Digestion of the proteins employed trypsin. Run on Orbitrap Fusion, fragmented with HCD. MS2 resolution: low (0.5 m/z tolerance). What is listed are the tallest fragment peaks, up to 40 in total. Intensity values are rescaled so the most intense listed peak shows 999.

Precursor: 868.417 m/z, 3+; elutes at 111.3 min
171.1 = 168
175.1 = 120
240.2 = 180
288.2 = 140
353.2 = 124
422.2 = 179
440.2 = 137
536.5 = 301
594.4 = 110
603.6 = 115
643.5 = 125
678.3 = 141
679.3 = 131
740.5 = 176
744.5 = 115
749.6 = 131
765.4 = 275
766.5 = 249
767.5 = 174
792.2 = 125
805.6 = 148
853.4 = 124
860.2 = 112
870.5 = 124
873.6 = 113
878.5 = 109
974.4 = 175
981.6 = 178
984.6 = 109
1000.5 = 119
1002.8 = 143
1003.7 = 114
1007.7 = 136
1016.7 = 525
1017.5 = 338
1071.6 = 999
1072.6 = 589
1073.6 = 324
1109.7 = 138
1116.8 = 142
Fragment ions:
175.1: y1
288.2: y2
744.5: y6
873.6: y7
974.4: y8
1071.6: y9
536.5: y9(2+)
765.4: y13(2+)
981.6: y17(2+)
870.5: b7
853.4: b7-NH3
1000.5: b8-NH3
1072.6: y9 13C
Ranking:
1. LHN[+0.9840]M[+15.9949]EDLFGEVMVPTEEVVEIR, probability 75%
2. LHN[+0.9840]MEDLFGEVM[+15.9949]VPTEEVVEIR, probability 5%
The site of the modification is ambiguous.
Neutral mass: 2602.229 Da